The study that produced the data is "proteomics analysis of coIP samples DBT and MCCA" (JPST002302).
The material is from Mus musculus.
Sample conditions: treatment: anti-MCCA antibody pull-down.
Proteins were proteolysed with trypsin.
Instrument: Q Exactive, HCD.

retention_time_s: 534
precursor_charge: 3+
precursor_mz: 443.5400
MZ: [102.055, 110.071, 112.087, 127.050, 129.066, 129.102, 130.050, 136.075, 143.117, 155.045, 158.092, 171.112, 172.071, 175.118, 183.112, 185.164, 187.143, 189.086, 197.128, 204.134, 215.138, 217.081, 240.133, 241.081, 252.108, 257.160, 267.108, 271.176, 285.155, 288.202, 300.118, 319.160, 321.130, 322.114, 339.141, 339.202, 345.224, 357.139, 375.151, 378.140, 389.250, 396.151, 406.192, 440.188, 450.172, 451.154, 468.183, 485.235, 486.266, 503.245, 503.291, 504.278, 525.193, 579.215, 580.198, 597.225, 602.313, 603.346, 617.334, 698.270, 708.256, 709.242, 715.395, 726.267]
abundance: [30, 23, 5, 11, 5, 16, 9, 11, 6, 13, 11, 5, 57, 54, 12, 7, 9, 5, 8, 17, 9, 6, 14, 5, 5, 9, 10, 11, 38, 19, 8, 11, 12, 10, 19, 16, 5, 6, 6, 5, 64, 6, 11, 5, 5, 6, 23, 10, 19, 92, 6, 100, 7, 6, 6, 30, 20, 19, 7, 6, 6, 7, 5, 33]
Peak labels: y4 504.28 | y3 389.25 | y1 175.12 | b6 726.27 | imm. E 102.06 | b5 597.23 | b4 468.18 | imm. H 110.07 | y2 288.20 | b3 339.14 | y4-H2O 486.27 | y5 603.35 | b3-H2O 321.13 | y1-NH3 158.09 | y2-NH3 271.18 | internal HE 267.11 | b3-NH3 322.11 | internal TL 215.14 | internal TL-CO 187.14 | internal TL-H2O 197.13 | internal HEEE 525.19 | b6-NH3 709.24 | b5-NH3 580.20 | internal N(+0.98)T 217.08 | b5-H2O 579.22 | internal HEE 396.15 | b4-NH3 451.15 | a6 698.27 | b6-H2O 708.26 | b4-H2O 450.17 | imm. R-NH3 112.09 | internal NH 252.11 | internal HEE-H2O 378.14 | internal N(+0.98)T-CO 189.09 | a4 440.19
ID: SNHEEEVN(+0.98)TLR
Reliability: firm, 99%
Modified residues: deamidation on N8
Formula: C53H85N17O23
Monoisotopic mass: 1327.6004 Da
Intensity explained: 58%
Cleavages seen: 8 of 10
Order not shown by the fragments: S1-H3